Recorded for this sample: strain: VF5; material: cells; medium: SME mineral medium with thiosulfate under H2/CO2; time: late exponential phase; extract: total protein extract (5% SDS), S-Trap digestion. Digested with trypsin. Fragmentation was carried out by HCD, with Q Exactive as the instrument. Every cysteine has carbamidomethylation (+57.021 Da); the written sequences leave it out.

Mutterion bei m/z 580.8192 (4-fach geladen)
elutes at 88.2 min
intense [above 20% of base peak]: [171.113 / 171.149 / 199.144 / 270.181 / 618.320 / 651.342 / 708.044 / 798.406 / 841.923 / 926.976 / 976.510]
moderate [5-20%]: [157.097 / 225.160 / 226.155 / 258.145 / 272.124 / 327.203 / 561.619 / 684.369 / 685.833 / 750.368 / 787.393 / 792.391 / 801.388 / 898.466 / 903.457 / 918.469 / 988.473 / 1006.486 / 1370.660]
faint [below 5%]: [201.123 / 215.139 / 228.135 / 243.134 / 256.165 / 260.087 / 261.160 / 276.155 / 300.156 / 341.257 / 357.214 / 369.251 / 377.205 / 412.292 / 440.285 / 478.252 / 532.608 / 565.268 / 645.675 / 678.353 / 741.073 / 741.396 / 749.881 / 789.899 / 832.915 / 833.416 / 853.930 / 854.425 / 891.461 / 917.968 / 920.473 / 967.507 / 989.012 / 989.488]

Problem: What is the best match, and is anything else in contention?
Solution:
#1 VVAVVGISPKPERPSYYTTEK [99%]

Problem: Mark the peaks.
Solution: 157.10 [internal-VG] | 171.11 [internal-VA] | 171.15 [a2] | 199.14 [b2] | 201.12 [internal-IS] | 226.16 [internal-PK] | 256.17 [internal-VVG] | 258.15 [y2-H2O] | 270.18 [b3] | 276.16 [y2] | 327.20 [internal-AVVG] | 341.26 [a4] | 357.21 [internal-VGIS] | 369.25 [b4] | 377.21 [y3] | 478.25 [y4] | 532.61 [y13+++] | 561.62 [y14+++] | 618.32 [y16+++] | 651.34 [y17+++] | 684.37 [y18+++] | 685.83 [y11++] | 708.04 [y19+++] | 741.07 [y20+++] | 749.88 [y12++] | 789.90 [y13-NH3++] | 798.41 [y13++] | 832.92 [y14-H2O++] | 833.42 [y14-NH3++] | 841.92 [y14++] | 898.47 [y15++] | 917.97 [y16-H2O++] | 918.47 [y16-NH3++] | 926.98 [y16++] | 967.51 [y17-H2O++] | 976.51 [y17++] | 1370.66 [y11]

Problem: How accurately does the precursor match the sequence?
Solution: The theoretical m/z is 580.8191, which gives an error of +0.1 ppm.

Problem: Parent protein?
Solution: CoA-binding domain-containing protein (aq_1869, O67717), residues 19 to 39.

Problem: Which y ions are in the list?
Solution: y2, y3, y4, y11, y12, y13, y14, y15, y16, y17, y18, y19 and y20.